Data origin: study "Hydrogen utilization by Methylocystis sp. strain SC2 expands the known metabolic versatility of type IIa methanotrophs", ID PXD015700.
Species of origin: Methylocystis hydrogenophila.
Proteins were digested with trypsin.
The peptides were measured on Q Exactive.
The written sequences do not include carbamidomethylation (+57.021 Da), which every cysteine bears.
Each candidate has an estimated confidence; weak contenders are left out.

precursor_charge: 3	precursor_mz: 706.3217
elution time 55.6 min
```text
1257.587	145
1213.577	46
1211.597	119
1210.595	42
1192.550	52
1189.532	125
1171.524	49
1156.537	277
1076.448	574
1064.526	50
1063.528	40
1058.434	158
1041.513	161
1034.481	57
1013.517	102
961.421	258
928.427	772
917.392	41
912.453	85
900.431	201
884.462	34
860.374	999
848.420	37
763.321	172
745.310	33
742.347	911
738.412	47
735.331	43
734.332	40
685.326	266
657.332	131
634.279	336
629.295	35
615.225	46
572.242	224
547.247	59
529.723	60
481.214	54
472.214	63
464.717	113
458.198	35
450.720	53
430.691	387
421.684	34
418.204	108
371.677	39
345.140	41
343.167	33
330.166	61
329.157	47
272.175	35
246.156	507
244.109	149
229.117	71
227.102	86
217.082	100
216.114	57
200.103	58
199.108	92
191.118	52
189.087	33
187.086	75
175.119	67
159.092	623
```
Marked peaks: 175.12 = y1 | 246.16 = y2 | 418.20 = y4 | 547.25 = y5 | 634.28 = y6 | 763.32 = y7 | 860.37 = y8 | 430.69 = y8^2 | 961.42 = y9 | 481.21 = y9^2 | 1076.45 = y10 | 1189.53 = y11 | 329.16 = b3 | 458.20 = b4 | 572.24 = b5 | 685.33 = b6 | 343.17 = b6^2 | 742.35 = b7 | 371.68 = b7^2 | 928.43 = b8 | 464.72 = b8^2 | 1041.51 = b9 | 1156.54 = b10 | 1257.59 = b11 | 629.30 = b11^2 | 745.31 = y7-H2O | 421.68 = y8-H2O^2 | 472.21 = y9-H2O^2 | 1058.43 = y10-H2O | 529.72 = y10-H2O^2 | 1171.52 = y11-H2O | 657.33 = a6 | 900.43 = a8 | 1013.52 = a9 | 189.09 = int DT-CO | 199.11 = int TP | 216.11 = int GW-CO | 217.08 = int DT | 227.10 = int PE | 229.12 = int ID | 244.11 = int GW | 330.17 = int IDT | 615.23 = int PESEGD | 159.09 = W immonium
Rank 1: RGDENIGWIDTPESEGDAR
Assignment confidence: 99%
Modified residues: none; Mass error: -1.2 ppm; Backbone bonds with an ion: 15 of 18; Source protein: Ribosome hibernation promoting factor (raiA, A0A3G8M7T4); Location: 179-197